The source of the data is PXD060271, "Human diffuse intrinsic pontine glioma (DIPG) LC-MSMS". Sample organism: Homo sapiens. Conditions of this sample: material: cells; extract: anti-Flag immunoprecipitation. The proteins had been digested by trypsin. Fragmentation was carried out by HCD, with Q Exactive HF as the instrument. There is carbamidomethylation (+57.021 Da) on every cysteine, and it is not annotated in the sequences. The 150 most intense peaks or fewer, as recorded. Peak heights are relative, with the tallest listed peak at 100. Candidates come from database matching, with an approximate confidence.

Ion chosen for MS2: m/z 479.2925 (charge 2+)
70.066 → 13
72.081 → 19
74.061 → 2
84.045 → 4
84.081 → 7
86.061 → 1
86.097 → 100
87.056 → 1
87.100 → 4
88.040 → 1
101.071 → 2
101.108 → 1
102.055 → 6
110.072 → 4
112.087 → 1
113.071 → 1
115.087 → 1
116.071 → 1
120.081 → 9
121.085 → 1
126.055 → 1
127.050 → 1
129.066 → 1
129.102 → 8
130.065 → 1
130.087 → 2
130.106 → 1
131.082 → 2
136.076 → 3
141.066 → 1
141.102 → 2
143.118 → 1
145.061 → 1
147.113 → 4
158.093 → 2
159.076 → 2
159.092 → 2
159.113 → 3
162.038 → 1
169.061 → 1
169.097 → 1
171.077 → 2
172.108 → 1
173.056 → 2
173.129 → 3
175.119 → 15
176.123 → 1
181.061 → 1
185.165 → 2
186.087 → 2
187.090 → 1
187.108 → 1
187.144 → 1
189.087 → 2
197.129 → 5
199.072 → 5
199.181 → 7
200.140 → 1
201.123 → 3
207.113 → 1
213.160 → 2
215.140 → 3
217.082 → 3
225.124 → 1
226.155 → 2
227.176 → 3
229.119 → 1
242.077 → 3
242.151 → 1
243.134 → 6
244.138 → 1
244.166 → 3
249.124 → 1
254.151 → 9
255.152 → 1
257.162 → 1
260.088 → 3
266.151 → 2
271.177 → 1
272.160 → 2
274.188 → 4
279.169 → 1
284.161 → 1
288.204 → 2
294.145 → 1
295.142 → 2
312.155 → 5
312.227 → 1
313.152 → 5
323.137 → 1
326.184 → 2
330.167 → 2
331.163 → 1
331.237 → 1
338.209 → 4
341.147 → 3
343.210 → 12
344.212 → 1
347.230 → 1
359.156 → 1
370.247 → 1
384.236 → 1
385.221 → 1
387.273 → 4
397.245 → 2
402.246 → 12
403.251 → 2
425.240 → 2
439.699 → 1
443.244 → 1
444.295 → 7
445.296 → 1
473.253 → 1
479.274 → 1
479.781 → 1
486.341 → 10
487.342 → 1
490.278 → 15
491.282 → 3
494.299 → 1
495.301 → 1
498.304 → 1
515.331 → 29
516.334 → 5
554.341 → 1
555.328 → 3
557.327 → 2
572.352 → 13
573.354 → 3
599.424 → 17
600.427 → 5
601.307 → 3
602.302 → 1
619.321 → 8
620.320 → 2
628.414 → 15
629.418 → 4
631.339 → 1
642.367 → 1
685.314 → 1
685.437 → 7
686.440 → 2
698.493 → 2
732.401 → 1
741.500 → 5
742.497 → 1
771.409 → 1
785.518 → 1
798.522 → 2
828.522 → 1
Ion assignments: no ion series assigned
Call: unassigned